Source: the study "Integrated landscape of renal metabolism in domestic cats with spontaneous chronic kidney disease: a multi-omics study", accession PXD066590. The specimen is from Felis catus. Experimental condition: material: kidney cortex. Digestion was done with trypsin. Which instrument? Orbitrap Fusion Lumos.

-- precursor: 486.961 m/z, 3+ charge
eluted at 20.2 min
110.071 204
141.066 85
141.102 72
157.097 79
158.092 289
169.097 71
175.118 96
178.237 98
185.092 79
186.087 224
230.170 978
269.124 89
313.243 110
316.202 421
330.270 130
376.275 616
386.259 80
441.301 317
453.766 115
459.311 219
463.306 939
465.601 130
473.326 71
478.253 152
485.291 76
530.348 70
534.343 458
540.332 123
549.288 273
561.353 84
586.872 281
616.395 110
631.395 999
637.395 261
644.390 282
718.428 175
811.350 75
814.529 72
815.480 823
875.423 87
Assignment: NATK[+229.1629]PSPASK[+229.1629] 99%
Formula: C58[13C]8H113N15[15N]2O19 | Intensity explained: 79% | Cleavages seen: 8 of 9 | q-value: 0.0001 | Source protein: Sidoreflexin (SFXN5, A0ABI7XKP7) | Precursor neutral mass: 1457.861 Da
Annotated peaks: 631.395 [y4]; 230.170 [cleaved tag]; 463.306 [y2]; 815.480 [y6]; 376.275 [y1]; 534.343 [y3]; 316.202 [y4++]; 441.301 [internal TK[+229.1629]-H2O]; 158.092 [a2]; 644.390 [b4]; 586.872 [y7++]; 637.395 [y8++]; 186.087 [b2]; 459.311 [internal TK[+229.1629]]; 718.428 [y5]; 616.395 [a4]; 269.124 [b3-H2O]; 185.092 [internal PS]; 157.097 [internal PS-CO]; 141.102 [internal PA-CO]; 169.097 [internal PA]; 530.348 [internal ATK[+229.1629]]